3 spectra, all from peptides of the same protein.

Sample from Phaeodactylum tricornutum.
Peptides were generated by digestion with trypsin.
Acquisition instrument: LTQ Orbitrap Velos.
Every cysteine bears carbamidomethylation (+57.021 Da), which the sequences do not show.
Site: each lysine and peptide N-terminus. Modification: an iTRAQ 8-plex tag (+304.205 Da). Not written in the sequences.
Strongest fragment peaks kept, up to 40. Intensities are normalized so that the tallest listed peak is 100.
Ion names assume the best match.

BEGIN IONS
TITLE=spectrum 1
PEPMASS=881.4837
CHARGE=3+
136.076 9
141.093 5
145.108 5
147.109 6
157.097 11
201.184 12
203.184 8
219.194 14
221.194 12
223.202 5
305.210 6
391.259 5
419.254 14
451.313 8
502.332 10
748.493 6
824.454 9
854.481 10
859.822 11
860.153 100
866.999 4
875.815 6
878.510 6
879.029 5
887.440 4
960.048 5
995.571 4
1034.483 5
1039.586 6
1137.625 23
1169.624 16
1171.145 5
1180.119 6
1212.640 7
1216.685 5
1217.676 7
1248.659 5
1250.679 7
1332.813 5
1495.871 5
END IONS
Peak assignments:
136.076	imm(Y)
305.210	cleaved tag
391.259	a1
419.254	b1
451.313	y1
502.332	y6++
748.493	y4
860.153	precursor-CH4SO+++
875.815	precursor-NH3+++
878.510	y12++
887.440	b5
960.048	y13++
995.571	y14++
1034.483	b6
1332.813	y9
1495.871	y10
Peptide candidates:
#1 NM[Oxidation]SAYFLYSIEVRPTVK [0.99]

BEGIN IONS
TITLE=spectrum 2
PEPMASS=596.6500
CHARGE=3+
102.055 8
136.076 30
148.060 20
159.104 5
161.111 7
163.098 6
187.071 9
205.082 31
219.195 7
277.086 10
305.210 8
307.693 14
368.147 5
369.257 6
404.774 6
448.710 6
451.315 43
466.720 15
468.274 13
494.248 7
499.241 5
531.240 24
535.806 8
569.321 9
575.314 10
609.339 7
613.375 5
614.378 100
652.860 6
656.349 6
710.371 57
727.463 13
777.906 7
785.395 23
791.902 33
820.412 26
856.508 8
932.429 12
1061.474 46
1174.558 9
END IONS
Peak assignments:
102.055	imm(E)
136.076	imm(Y)
277.086	internal-EM[Oxidation]
305.210	cleaved tag
307.693	y2++
451.315	y1
468.274	b1
569.321	b2
575.314	precursor-CH4SO+++
614.378	y2
656.349	b3
727.463	y3
785.395	b4
856.508	y4
932.429	b5
1061.474	b6
1174.558	b7
Peptide candidates:
#1 YTSEM[Oxidation]EIYK [0.99]

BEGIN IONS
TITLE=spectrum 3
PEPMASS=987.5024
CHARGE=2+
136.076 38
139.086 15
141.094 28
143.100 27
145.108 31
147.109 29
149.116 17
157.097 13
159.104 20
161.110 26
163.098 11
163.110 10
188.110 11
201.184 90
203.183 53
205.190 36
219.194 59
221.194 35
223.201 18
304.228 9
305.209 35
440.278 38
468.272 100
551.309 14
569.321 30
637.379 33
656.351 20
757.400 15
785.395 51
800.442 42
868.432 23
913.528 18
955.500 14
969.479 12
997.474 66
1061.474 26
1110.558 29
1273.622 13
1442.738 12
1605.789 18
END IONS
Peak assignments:
136.076	imm(Y)
305.209	cleaved tag
440.278	a1
468.272	b1
551.309	b2-H2O
569.321	b2
637.379	y3
656.351	b3
757.400	a4
785.395	b4
800.442	y4
868.432	b5-CH4SO
913.528	y5
955.500	precursor-CH4SO++
997.474	b6-CH4SO
1061.474	b6
1110.558	b7-CH4SO
1273.622	b8-CH4SO
Peptide candidates:
#1 YTSEM[Oxidation]EIYKEG [0.99]

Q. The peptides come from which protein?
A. HMG box domain-containing protein (PTTT1_LOCUS4182, A0A8J9TDQ7).

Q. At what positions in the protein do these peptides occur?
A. NMSAYFLYSIEVRPTVK (62-78), YTSEMEIYK (119-127), YTSEMEIYKEG (119-129).

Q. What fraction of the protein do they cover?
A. The covered part amounts to 28 of 129 residues (22%).